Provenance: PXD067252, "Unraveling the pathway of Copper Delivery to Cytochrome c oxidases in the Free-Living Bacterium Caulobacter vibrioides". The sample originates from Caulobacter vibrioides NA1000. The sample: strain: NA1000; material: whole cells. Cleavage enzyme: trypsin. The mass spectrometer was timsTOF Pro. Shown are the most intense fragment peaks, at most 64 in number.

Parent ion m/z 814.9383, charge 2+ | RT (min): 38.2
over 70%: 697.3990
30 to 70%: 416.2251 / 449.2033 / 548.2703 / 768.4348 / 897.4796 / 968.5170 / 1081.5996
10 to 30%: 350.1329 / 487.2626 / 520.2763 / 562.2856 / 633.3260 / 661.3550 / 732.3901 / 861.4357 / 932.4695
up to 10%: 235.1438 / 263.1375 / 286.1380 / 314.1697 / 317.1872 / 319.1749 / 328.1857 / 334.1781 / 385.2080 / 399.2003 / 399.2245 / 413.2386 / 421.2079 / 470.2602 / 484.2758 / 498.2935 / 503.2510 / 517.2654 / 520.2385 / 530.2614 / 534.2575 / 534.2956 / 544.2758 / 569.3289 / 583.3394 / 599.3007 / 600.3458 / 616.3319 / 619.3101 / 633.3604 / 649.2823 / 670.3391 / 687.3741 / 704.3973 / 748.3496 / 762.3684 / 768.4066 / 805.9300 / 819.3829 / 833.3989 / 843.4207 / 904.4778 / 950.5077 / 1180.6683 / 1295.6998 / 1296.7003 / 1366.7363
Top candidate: VYADVLAEAPIAPGSR
Estimated probability: 99%
Modified residues: none | Molecular formula: C73H117N19O23 | Mass error: +3.1 ppm | Share of listed intensity explained: 84% | Backbone bonds with an ion: 12 of 15 | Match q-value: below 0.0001 | Protein: CusF-family protein (CCNA_02096, A0A0H3C8Y5) | Position in protein: 79-94 | Organism: Caulobacter vibrioides
Peak labels: {"a2": 235.1438, "b2": 263.1375, "int. ADV": 286.1380, "int. LAE": 314.1697, "y3": 319.1749, "int. DVL": 328.1857, "b3": 334.1781, "int. YAD": 350.1329, "int. LAEA": 385.2080, "y4-NH3": 399.2003, "int. ADVL": 399.2245, "int. VLAE": 413.2386, "y4": 416.2251, "a4": 421.2079, "b4": 449.2033, "y5": 487.2626, "a5": 520.2763, "b5-H2O": 530.2614, "b5": 548.2703, "y6": 600.3458, "a6": 633.3604, "b6": 661.3550, "y7": 697.3990, "a7": 704.3973, "b7": 732.3901, "y8": 768.4348, "p-H2O++": 805.9300, "b8-H2O": 843.4207, "b8": 861.4357, "y9": 897.4796, "a9": 904.4778, "b9": 932.4695, "y10-H2O": 950.5077, "y10": 968.5170, "y11": 1081.5996, "y12": 1180.6683, "y13": 1295.6998, "y13 M+1": 1296.7003, "y14": 1366.7363}